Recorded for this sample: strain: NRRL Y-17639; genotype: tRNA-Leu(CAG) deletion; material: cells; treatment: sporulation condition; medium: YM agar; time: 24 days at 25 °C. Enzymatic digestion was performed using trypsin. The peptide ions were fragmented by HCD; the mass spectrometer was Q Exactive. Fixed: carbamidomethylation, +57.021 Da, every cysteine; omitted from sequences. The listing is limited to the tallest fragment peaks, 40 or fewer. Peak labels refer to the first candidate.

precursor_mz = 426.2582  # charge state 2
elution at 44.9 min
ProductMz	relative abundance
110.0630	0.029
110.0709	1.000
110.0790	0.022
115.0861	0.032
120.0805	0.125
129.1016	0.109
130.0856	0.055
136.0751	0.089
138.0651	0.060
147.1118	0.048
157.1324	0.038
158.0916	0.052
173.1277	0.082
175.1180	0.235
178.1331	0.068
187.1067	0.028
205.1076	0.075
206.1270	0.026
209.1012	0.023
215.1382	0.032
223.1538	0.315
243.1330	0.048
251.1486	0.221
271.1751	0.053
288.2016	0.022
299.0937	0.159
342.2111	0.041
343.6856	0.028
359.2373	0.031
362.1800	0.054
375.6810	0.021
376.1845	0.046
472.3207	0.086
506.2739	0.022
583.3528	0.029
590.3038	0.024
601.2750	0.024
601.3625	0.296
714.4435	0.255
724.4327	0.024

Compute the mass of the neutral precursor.
The value is 850.502 Da, the product of (m/z − 1.00728) and 2.

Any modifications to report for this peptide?
Negative.

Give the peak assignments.
175.1180 is y1 +R, 288.2016 is y2 +I, 359.2373 is y3 +A, 601.3625 is y5 +IE, 714.4435 is y6 +I, 251.1486 is b2 +HI, 158.0916 is y1-NH3, 271.1751 is y2-NH3, 342.2111 is y3-NH3, 583.3528 is y5-H2O, 223.1538 is a2, 215.1382 is internal IE-CO, 243.1330 is internal IE, 110.0709 is imm H

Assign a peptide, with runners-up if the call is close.
HIIEAIR [85%]; or HIEIAIR [15%]
These differ by one swap of neighbours.